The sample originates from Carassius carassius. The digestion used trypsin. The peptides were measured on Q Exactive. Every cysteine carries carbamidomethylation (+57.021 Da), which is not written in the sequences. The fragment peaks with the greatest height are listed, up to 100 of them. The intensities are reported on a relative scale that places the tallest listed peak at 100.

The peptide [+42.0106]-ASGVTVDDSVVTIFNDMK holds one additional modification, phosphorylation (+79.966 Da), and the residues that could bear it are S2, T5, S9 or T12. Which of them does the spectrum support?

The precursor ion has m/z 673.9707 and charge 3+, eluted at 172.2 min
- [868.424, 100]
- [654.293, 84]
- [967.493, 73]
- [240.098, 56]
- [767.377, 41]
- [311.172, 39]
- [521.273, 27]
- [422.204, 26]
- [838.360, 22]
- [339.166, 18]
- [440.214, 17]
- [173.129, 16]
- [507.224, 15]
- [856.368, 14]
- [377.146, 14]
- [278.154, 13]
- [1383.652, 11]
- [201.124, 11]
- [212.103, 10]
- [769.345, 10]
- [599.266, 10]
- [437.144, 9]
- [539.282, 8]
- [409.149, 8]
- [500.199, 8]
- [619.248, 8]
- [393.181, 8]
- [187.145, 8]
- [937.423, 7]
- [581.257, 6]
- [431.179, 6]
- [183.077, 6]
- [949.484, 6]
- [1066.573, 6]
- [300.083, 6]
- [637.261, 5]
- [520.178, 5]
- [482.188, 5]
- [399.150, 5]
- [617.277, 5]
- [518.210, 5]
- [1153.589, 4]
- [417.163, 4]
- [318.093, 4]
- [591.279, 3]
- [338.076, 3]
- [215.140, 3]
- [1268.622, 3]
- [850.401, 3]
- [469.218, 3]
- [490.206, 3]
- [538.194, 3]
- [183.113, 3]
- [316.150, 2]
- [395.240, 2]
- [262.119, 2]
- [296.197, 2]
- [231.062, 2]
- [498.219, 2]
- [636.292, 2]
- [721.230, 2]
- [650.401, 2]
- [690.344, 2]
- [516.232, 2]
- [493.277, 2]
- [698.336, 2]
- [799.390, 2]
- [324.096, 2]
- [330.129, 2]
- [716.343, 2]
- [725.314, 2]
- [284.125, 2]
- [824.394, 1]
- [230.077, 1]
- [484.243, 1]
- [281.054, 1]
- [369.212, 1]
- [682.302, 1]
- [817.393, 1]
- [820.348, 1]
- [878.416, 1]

Ion evidence (b2+ at 281.054, b3+ at 338.076 and b4+ at 437.144) fits S2, not T5. Compatible with b4+ at 437.144, y10+ at 1153.589 and y12+ at 1383.652: S2. Not compatible: S9. The modification must be on S2, not on T12, to fit y7+ at 868.424, y8+ at 967.493 and y12+ at 1383.652. S2 carries the modification: [+42.0106]-AS[+79.9663]GVTVDDSVVTIFNDMK.

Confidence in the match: 0.99
Fragment assignments: int VT-CO = 173.129, b2-H3PO4+ = 183.077, int VT-H2O = 183.113, int TI-CO = 187.145, int VT = 201.124, int TI = 215.140, int ND = 230.077, int DD = 231.062, b3-H3PO4+ = 240.098, int FN = 262.119, y2+ = 278.154, b2+ = 281.054, int DDS-H2O = 300.083, int TVD = 316.150, int DDS = 318.093, int S[+79.9663]GV = 324.096, int VDD = 330.129, b3+ = 338.076, b4-H3PO4+ = 339.166, int FND = 377.146, y3+ = 393.181, a4+ = 409.149, int VDDS = 417.163, int TVDD = 431.179, b4+ = 437.144, b5-H3PO4+ = 440.214, y4+ = 507.224, b5-H2O+ = 520.178, b5+ = 538.194, b6-H3PO4+ = 539.282, b6-H2O+ = 619.248, y17+++ = 636.292, b6+ = 637.261, y5+ = 654.293, y6+ = 767.377, b8-H3PO4+ = 769.345, b9-H3PO4+ = 856.368, y7+ = 868.424, y8-H2O+ = 949.484, y8+ = 967.493, y10+ = 1153.589, y11+ = 1268.622, y12+ = 1383.652